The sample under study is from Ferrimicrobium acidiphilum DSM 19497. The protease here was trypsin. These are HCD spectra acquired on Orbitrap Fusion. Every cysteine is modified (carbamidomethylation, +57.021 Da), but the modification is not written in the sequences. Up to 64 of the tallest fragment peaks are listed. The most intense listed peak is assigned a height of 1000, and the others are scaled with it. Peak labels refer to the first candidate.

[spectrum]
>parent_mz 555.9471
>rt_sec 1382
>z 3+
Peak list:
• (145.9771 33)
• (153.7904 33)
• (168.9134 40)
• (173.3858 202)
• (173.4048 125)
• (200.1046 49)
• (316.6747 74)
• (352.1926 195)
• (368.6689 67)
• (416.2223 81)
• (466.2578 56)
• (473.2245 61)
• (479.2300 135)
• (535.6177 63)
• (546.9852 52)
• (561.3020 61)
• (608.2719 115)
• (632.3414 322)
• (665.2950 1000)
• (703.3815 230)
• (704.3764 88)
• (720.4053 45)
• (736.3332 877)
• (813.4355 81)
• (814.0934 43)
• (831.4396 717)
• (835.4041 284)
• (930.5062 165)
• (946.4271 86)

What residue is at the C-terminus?
Lysine [K].

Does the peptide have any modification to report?
Negative.

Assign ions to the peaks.
200.1046: internal-AQ
316.6747: b6 2+
352.1926: b7 2+
368.6689: y7 2+
416.2223: b8 2+
473.2245: y9-H2O 2+
479.2300: y4
561.3020: b5
608.2719: y5
632.3414: b6
665.2950: y6
703.3815: b7
736.3332: y7
813.4355: b8-H2O
831.4396: b8
835.4041: y8
930.5062: b9
946.4271: y9-NH3

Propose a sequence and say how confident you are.
1. KSTPFAAQVAGETCAK (prob. 0.99)

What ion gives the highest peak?
For m/z 665.2950, the assignment is y6: the last 6 residues (GETCAK), charge 1+.